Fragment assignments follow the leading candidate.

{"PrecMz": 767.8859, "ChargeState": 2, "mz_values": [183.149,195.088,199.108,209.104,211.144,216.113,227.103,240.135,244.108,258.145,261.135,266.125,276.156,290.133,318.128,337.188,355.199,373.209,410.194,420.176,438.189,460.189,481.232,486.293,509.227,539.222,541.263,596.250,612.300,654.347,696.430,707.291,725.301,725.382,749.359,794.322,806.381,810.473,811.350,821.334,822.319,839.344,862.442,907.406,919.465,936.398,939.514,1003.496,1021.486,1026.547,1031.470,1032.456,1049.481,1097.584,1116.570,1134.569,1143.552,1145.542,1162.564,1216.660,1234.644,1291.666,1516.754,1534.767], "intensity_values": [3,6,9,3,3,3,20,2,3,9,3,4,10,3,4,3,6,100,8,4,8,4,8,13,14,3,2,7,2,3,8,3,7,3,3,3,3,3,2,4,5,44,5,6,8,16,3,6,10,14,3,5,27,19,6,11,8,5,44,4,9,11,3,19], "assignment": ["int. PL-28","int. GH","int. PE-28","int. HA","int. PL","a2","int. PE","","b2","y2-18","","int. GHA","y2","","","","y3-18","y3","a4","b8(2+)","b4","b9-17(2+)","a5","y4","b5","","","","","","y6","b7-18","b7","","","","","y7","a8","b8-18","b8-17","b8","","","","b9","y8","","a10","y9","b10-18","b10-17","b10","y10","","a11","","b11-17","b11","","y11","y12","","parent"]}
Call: GWGHASENPLLPEK 99%
Elemental formula: C69H103N19O21
Calculated mass: 1533.7576 Da
Precursor error: -0.2 ppm
Matched intensity: 85%
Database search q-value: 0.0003
Protein match: Acetyl-CoA carboxylase (ACC1, Q00955)
Organism: Saccharomyces cerevisiae
Termini: one end was not made by the enzyme

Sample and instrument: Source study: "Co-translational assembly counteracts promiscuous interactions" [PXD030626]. Sampled organism(s): Saccharomyces cerevisiae. The sample: material: affinity pull-down eluate. Digestion enzyme: trypsin. Recorded on Orbitrap Fusion Lumos. The software merged each recognised isotope cluster into one peak at charge 1.